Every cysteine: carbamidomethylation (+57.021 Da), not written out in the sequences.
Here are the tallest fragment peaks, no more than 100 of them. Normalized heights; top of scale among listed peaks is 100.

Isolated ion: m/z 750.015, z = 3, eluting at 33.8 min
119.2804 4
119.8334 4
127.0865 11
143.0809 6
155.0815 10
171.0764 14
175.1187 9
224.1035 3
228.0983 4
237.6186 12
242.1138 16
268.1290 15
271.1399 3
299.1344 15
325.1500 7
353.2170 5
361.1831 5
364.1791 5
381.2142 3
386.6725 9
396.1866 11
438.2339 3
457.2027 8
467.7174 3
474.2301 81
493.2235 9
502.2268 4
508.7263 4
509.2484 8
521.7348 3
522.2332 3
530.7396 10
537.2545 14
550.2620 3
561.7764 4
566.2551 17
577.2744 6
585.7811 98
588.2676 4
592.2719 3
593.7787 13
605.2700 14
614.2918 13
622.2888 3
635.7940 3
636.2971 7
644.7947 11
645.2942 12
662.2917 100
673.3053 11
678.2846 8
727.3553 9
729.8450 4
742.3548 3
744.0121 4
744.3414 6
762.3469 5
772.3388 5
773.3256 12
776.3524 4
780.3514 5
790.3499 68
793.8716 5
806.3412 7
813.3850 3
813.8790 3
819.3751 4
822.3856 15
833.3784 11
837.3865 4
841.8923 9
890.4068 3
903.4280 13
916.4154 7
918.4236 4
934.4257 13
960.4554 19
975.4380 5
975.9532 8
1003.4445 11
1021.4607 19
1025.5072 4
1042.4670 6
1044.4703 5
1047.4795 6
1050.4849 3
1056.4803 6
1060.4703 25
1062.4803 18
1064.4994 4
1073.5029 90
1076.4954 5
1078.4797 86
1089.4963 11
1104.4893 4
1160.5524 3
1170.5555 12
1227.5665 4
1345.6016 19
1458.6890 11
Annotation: 662.2917 (y6), 585.7811 (y11^2), 1073.5029 (y10), 1078.4797 (b13), 474.2301 (y4), 790.3499 (y7), 1060.4703 (b13-H2O), 1345.6016 (b16), 960.4554 (y9), 1021.4607 (b12), 566.2551 (b7), 242.1138 (b3), 299.1344 (b4), 268.1290 (GPP[Oxidation] internal), 605.2700 (y5), 171.0764 (b2), 537.2545 (y10^2), 903.4280 (y8), 934.4257 (b11), 614.2918 (y12^2), 645.2942 (b8-H2O), 237.6186 (y4^2), 773.3256 (y7-NH3), 1170.5555 (y11), 833.3784 (b10), 1458.6890 (b17), 127.0865 (GP-CO internal), 1003.4445 (b12-H2O), 396.1866 (b5), 155.0815 (GP internal), 386.6725 (y7-H2O^2), 841.8923 (y17^2), 175.1187 (y1), 457.2027 (y4-NH3), 916.4154 (b11-H2O), 325.1500 (GPP[Oxidation]G internal), 1056.4803 (y10-NH3), 143.0809 (a2), 744.3414 (prec-NH3^3), 772.3388 (y7-H2O), 361.1831 (y3), 1227.5665 (y12), 776.3524 (b9), 744.0121 (prec-H2O^3), 271.1399 (a4), 381.2142 (PP[Oxidation]GL internal), 224.1035 (b3-H2O), 1050.4849 (a13)
Call: GP[Oxidation]AGPP[Oxidation]GPP[Oxidation]GTSGPP[Oxidation]GLQGMP[Oxidation]GER
How sure: moderate
Measured neutral mass: 2247.023 Da

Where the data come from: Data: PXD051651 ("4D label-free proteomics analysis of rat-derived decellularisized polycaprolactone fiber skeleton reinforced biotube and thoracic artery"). Origin (species): Rattus norvegicus. The sample: material: decellularized polycaprolactone fiber reinforced biotube. Proteolysis was carried out with trypsin. Fragmentation was carried out by HCD, with Orbitrap Fusion as the instrument.